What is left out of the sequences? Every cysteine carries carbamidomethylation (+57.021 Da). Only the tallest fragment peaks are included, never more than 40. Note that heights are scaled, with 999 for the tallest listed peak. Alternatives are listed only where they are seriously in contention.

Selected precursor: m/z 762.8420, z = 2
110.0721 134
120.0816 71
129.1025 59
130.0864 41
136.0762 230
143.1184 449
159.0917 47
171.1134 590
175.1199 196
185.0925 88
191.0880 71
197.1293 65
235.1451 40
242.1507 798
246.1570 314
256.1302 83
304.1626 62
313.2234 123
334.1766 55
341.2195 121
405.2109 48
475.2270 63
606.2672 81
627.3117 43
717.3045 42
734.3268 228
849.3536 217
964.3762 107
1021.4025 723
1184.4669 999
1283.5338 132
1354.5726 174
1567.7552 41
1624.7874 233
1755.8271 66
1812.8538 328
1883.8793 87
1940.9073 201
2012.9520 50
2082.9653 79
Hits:
1. AVAVYGDDQMNDAR - 0.99
Formula: C62H97N19O24S | Theoretical neutral mass: 1523.6675 Da | Share of listed intensity explained: 74% | Bonds covered: 11 of 13 | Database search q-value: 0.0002 | Organism: Streptomyces rimosus | Neutral mass: 1523.669 Da
Fragment matches:
110.0721 134 unknown
120.0816 71 unknown
129.1025 59 unknown
130.0864 41 unknown
136.0762 230 imm. Y
143.1184 449 a2
159.0917 47 unknown
171.1134 590 b2
175.1199 196 y1
185.0925 88 unknown
191.0880 71 unknown
197.1293 65 unknown
235.1451 40 unknown
242.1507 798 b3
246.1570 314 y2
256.1302 83 unknown
304.1626 62 unknown
313.2234 123 a4
334.1766 55 int. AVY
341.2195 121 b4
405.2109 48 unknown
475.2270 63 y4
606.2672 81 y5
627.3117 43 unknown
717.3045 42 y6-NH3
734.3268 228 y6
849.3536 217 y7
964.3762 107 y8
1021.4025 723 y9
1184.4669 999 y10
1283.5338 132 y11
1354.5726 174 y12
1567.7552 41 unknown
1624.7874 233 unknown
1755.8271 66 unknown
1812.8538 328 unknown
1883.8793 87 unknown
1940.9073 201 unknown
2012.9520 50 unknown
2082.9653 79 unknown

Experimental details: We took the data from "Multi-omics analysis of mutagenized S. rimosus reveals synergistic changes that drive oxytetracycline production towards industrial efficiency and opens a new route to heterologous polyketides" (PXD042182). Source species: Streptomyces rimosus subsp. rimosus. Sample conditions: material: cells. The digest was prepared with trypsin. Recorded on Q Exactive HF. The peak lists were processed by MaxQuant, which moves fragments of known charge to their 1+ m/z.